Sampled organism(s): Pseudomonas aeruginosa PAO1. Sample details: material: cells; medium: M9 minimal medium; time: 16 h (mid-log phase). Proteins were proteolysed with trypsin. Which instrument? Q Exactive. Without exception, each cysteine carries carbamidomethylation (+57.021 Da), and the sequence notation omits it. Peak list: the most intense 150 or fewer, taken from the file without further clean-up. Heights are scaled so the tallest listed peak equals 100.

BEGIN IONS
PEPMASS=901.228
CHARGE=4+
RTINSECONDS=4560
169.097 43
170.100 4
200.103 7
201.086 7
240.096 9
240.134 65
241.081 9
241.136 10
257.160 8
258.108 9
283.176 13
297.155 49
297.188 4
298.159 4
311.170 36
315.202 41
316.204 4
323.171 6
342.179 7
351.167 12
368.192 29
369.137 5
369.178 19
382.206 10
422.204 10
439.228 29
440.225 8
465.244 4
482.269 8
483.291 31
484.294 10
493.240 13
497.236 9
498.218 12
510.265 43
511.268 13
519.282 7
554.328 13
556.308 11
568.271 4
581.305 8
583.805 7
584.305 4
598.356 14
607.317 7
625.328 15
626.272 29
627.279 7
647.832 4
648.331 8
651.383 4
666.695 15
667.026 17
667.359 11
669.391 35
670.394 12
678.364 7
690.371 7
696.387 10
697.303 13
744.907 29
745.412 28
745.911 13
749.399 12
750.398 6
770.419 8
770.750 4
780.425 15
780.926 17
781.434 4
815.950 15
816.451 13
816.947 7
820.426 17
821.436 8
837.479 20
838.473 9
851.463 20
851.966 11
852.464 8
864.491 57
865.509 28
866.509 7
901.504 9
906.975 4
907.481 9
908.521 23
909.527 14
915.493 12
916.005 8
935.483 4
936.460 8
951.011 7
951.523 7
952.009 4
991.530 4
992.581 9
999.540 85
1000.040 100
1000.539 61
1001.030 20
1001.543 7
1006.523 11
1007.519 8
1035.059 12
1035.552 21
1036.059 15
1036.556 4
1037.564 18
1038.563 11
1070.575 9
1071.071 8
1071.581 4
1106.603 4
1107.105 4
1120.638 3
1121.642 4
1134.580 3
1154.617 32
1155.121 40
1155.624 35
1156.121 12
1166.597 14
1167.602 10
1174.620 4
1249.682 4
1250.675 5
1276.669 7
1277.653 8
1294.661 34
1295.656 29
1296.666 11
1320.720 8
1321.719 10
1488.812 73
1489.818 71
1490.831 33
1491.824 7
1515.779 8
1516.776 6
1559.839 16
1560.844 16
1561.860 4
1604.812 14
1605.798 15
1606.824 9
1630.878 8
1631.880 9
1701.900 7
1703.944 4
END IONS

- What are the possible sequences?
  LKVEGAAPAAEEQPAAAPAQAAAPAAEQKPAAAAPAPAK, 0.99

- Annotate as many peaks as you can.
  315.202 -> y3+; 483.291 -> y5+; 554.328 -> y6+; 864.491 -> y10+; 992.581 -> y11+; 1120.638 -> y12+; 1249.682 -> y13+; 1320.720 -> y14+; 696.387 -> y15++; 1488.812 -> y16+; 744.907 -> y16++; 1559.839 -> y17+; 780.425 -> y17++; 1630.878 -> y18+; 815.950 -> y18++; 851.463 -> y19++; 915.493 -> y20++; 951.011 -> y21++; 999.540 -> y22++; 666.695 -> y22+++; 1035.059 -> y23++; 690.371 -> y23+++; 1070.575 -> y24++; 1154.617 -> y26++; 598.356 -> b6+; 669.391 -> b7+; 837.479 -> b9+; 908.521 -> b10+; 1037.564 -> b11+; 519.282 -> b11++; 1166.597 -> b12+; 583.805 -> b12++; 1294.661 -> b13+; 647.832 -> b13++; 1604.812 -> b17+; 906.975 -> y20-NH3++; 651.383 -> b7-H2O+; 1515.779 -> b16-H2O+; 169.097 -> int. AP; 200.103 -> int. AQ; 201.086 -> int. AE; 240.096 -> int. EQ-H2O; 240.134 -> int. AAP; 257.160 -> int. QK; 258.108 -> int. EQ; 297.155 -> int. QPA; 311.170 -> int. AAPA; 342.179 -> int. AQAA; 368.192 -> int. QPAA; 369.178 -> int. PAAE; 382.206 -> int. PAAAA; 439.228 -> int. PAQAA; 497.236 -> int. PAAEQ; 498.218 -> int. PAAEE; 510.265 -> int. PAQAAA; 625.328 -> int. PAAEQK; 626.272 -> int. PAAEEQ; 170.100 -> int. AP M+1; 241.136 -> int. AAP M+1; 298.159 -> int. QPA M+1; 316.204 -> y3+ M+1; 484.294 -> y5+ M+1; 511.268 -> int. PAQAAA M+1; 584.305 -> b12++ M+1; 627.279 -> int. PAAEEQ M+1; 667.026 -> y22+++ M+1; 667.359 -> y22+++ M+2; 670.394 -> b7+ M+1; 745.412 -> y16++ M+1; 745.911 -> y16++ M+2; 780.926 -> y17++ M+1; 781.434 -> y17++ M+2; 816.451 -> y18++ M+1; 816.947 -> y18++ M+2; 851.966 -> y19++ M+1; 852.464 -> y19++ M+2; 909.527 -> b10+ M+1; 1000.040 -> y22++ M+1; 1000.539 -> y22++ M+2; 1035.552 -> y23++ M+1; 1036.059 -> y23++ M+2; 1036.556 -> y23++ M+3; 1038.563 -> b11+ M+1; 1071.071 -> y24++ M+1; 1071.581 -> y24++ M+2; 1121.642 -> y12+ M+1; 1155.121 -> y26++ M+1; 1155.624 -> y26++ M+2; 1156.121 -> y26++ M+3; 1167.602 -> b12+ M+1; 1250.675 -> y13+ M+1; 1295.656 -> b13+ M+1; 1296.666 -> b13+ M+2; 1321.719 -> y14+ M+1; 1489.818 -> y16+ M+1; 1490.831 -> y16+ M+2; 1491.824 -> y16+ M+3; 1516.776 -> b16-H2O+ M+1; 1560.844 -> y17+ M+1; 1561.860 -> y17+ M+2; 1631.880 -> y18+ M+1

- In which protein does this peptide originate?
  Dihydrolipoyllysine-residue acetyltransferase component of pyruvate dehydrogenase complex (aceF, Q59638), residues 192 to 230.

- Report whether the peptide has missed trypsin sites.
  1 in total, after K2.

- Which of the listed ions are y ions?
  y3, y5, y6, y10, y11, y12, y13, y14, y15, y16, y17, y18, y19, y20, y21, y22, y23, y24 and y26.